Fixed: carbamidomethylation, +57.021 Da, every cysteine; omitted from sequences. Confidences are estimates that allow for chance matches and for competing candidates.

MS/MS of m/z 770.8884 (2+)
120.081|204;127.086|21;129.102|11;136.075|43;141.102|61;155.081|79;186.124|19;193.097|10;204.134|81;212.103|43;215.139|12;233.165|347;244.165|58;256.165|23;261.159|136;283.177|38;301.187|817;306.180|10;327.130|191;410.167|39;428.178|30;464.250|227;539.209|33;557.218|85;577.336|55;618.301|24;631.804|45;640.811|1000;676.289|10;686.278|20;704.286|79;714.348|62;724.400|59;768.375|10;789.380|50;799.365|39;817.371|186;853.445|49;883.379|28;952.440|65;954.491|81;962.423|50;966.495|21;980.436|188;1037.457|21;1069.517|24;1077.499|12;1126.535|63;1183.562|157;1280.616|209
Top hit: none found

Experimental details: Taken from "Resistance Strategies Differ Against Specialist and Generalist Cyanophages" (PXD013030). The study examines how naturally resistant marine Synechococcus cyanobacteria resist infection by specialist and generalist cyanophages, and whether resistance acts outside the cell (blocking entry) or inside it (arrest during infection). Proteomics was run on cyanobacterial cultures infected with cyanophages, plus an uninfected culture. Sample details: organism: Synechococcus; treatment: cyanophage infection. The proteins had been digested by trypsin. The measurements used Q Exactive as the mass spectrometer and HCD for fragmentation.